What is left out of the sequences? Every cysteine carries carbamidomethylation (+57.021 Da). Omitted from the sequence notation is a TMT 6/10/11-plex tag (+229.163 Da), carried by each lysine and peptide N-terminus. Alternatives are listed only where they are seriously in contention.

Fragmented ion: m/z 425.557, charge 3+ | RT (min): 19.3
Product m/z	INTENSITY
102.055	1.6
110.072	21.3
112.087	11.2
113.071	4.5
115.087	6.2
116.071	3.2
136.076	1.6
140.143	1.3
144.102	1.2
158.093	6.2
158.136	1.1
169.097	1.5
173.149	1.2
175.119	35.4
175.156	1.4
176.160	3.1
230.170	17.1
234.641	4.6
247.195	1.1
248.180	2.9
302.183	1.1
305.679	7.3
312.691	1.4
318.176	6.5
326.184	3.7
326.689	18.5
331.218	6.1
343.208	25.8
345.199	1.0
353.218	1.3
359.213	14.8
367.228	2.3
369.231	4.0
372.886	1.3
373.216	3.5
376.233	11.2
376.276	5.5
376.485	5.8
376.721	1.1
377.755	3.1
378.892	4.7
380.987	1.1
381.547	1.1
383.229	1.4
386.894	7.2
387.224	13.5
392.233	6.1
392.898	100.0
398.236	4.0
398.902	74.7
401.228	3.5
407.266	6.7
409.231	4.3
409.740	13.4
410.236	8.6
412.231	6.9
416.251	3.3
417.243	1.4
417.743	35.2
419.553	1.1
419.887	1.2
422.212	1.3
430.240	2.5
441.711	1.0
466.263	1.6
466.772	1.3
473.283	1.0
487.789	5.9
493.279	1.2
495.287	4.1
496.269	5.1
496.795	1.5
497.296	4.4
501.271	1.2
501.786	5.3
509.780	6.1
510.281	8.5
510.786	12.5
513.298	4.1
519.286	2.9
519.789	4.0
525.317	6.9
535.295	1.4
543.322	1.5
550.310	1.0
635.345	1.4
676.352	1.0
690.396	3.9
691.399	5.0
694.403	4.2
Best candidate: EHRLS[Phospho]PAR
Match confidence: 0.99
Modifications: phosphorylation on S5
Theoretical neutral mass: 1273.6495 Da
Share of listed intensity explained: 53%
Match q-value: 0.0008
Protein: Myosin light chain kinase, smooth muscle (Mylk, Q6PDN3)
Taxon: Mus musculus
Order not shown by the fragments: P6-A7
Fragment annotation: 102.055 imm(E) | 110.072 imm(H) | 112.087 imm(R-NH3) | 158.093 y1-NH3 | 169.097 int. PA | 175.119 y1 | 230.170 cleaved tag | 318.176 b3-NH3++ | 326.184 y3-NH3 | 326.689 b3++ | 331.218 a1 | 343.208 y3 | 359.213 b1 | 383.229 b4++ | 392.898 prec-H3PO4+++ | 409.740 y7-H3PO4++ | 412.231 y4-H3PO4 | 417.743 b5-H3PO4++ | 419.553 prec-H2O+++ | 419.887 prec-NH3+++ | 466.263 b6-H3PO4++ | 496.269 b2 | 501.786 b7-H3PO4++ | 525.317 y5-H3PO4 | 635.345 b3-NH3

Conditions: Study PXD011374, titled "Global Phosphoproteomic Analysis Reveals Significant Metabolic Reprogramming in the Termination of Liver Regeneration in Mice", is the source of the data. The material is from Mus musculus. Sample conditions: material: liver; extract: phosphopeptides (IMAC enrichment). Enzymatic digestion was performed using trypsin. Fragment spectra were generated by HCD and measured on Q Exactive Plus.